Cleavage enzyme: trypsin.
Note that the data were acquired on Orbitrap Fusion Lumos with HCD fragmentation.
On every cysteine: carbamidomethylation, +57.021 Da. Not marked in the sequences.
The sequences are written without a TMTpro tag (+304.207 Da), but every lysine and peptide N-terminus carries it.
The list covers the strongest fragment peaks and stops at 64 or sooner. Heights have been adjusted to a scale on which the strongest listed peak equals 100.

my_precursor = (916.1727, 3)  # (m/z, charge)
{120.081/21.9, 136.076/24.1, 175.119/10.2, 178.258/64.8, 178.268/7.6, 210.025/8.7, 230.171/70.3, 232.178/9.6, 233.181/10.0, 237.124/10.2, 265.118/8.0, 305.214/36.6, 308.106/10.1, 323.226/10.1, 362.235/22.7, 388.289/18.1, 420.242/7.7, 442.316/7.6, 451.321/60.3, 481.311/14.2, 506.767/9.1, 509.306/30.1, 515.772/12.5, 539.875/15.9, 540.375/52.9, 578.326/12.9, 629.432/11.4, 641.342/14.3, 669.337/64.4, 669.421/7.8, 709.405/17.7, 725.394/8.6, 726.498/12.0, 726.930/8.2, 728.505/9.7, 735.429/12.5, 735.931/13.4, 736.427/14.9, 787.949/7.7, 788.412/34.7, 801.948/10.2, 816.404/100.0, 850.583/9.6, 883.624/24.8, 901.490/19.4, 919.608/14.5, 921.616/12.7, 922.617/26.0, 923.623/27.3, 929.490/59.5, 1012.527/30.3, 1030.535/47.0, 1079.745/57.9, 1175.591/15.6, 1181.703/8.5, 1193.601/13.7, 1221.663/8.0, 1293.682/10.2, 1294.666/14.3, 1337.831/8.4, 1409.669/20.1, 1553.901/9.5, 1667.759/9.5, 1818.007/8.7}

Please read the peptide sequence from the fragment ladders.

The precursor sits at m/z 916.1727 with charge 3+, so the neutral mass is 2745.496 Da.

y ions: C-terminus first, starting mass water plus a proton (19.018):
y1 451.321: +432.303 = K(+304.21)
y2 883.624: +432.303 = K(+304.21)
y4 1079.745: +196.121 = a gap, perhaps P + V
y6 1337.831: +258.086 = a gap consistent with E + E
y8 1553.901: +216.070 = a gap, perhaps D + T, or E + S
y10 1818.007: +264.106 = a gap, perhaps T + Y
End of the y ladder to MH+: 928.50 = unidentified residues

b ions in order from the N-terminus, measured from a proton (1.007):
b1 362.235: +361.228 = G with the terminal +304.21
b2 509.306: +147.071 = F
b3 669.337: +160.031 = C(+57.02)
b4 816.404: +147.067 = F
b5 929.490: +113.086 = L/I
b6 1030.535: +101.045 = T
b7 1193.601: +163.066 = Y
b9 1409.669: +216.068 = a gap, perhaps D + T, or E + S
b11 1667.759: +258.090 = a gap consistent with E + E

Result: GFCFLTY[216.068][258.090][196.121]KK, incomplete where a mass is shown. Each L may be isoleucine.

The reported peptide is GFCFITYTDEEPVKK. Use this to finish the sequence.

- TD: calculated 216.075, observed 216.068
- EE: calculated 258.085, observed 258.090
- PV: calculated 196.121, observed 196.121
The whole peptide comes to 2745.487 Da, against 2745.496 measured.

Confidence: 0.99
Ion assignments: b(4) 816.404; b(3) 669.337; y(1) 451.321; b(5) 929.490; y(4) 1079.745; y(4)²⁺ 540.375; b(6) 1030.535; tag ion 305.214; a(4) 788.412; b(6)-H2O 1012.527; b(2) 509.306; y(2) 883.624; Y immonium 136.076; b(1) 362.235; F immonium 120.081; b(9) 1409.669; a(5) 901.490; b(7)-H2O 1175.591; a(3) 641.342; a(2) 481.311; b(7) 1193.601; internal PVK 629.432; internal TY-CO 237.124; internal FC 308.106; b(11) 1667.759; y(8) 1553.901; y(10) 1818.007; y(6) 1337.831; y(7)²⁺ 726.930; internal TY 265.118; y(6)²⁺ 669.421; y(2)²⁺ 442.316